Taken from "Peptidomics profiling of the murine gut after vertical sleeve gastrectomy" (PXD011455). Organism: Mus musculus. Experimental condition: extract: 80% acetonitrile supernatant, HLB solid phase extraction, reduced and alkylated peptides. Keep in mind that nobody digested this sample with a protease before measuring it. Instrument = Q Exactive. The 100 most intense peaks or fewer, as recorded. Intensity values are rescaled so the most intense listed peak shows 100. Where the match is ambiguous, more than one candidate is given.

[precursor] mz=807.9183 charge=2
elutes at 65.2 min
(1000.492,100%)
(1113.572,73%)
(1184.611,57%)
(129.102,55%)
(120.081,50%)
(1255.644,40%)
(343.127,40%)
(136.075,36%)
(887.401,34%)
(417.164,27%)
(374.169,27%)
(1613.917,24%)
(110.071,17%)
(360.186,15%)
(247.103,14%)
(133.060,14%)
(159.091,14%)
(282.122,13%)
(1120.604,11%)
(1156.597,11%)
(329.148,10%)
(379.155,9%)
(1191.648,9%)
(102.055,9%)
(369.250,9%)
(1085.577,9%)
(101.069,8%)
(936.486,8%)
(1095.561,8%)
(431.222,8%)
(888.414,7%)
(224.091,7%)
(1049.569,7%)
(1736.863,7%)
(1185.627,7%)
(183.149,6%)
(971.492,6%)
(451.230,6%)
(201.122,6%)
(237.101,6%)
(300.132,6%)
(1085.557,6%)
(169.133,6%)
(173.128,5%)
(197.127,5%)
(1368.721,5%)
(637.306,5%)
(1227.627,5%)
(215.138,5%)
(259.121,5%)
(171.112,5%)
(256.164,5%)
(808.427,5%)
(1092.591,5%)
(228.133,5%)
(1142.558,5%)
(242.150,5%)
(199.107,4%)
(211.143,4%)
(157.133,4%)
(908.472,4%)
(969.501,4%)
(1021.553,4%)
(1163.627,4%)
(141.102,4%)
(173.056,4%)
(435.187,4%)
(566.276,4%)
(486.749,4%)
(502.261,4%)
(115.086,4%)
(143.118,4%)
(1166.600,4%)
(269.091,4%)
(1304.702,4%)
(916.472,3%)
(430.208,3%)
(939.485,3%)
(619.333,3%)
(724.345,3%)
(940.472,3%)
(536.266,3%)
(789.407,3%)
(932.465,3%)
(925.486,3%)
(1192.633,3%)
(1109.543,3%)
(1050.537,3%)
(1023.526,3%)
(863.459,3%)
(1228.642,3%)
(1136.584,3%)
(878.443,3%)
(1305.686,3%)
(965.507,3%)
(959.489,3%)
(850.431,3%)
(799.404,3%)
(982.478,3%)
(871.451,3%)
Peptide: M(ox)RYVASYLLAALGGN (almost certain, 99%)
Modified residues: oxidation on M1; Mass error: -0.9 ppm; Matched intensity: 49%; Order not shown by the fragments: M1-V4
Fragment matches:
133.060 → y1
136.075 → immonium Y
143.118 → internal VA-CO
171.112 → internal VA
173.056 → y2-NH3
228.133 → internal LGG
242.150 → internal ALG
247.103 → y3
256.164 → internal LAA
360.186 → y4
369.250 → internal LLAA
431.222 → y5
502.261 → y6
566.276 → b4
619.333 → b11-H2O^2
637.306 → b5
724.345 → b6
799.404 → precursor-NH3^2
887.401 → b7
936.486 → b8-CH4SO
982.478 → b8-H2O
1000.492 → b8
1049.569 → y11
1085.577 → a9
1095.561 → b9-H2O
1113.572 → b9
1120.604 → b10-CH4SO
1166.600 → b10-H2O
1184.611 → b10
1191.648 → b11-CH4SO
1255.644 → b11
1368.721 → b12